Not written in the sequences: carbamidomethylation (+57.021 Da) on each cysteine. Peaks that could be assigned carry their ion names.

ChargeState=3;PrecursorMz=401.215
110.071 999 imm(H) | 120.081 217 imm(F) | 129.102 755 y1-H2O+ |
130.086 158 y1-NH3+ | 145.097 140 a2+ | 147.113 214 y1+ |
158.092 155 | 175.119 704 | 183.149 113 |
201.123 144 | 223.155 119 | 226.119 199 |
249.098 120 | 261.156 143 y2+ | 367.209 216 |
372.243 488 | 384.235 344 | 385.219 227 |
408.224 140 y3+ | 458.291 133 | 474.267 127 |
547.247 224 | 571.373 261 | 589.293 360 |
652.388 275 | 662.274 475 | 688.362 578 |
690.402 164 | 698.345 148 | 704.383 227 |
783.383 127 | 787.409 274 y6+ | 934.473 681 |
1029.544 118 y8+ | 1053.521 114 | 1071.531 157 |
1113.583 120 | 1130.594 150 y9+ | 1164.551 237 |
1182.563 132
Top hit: ATNKHEIFNK
Assignment confidence: 0.99
Theoretical neutral mass: 1200.6251 Da
Intensity explained: 31%
Backbone bonds with an ion: 6 of 9
Precursor neutral mass: 1200.623 Da

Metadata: The digest was prepared with trypsin. The mass spectrometer used for acquisition was Orbitrap Exploris 480.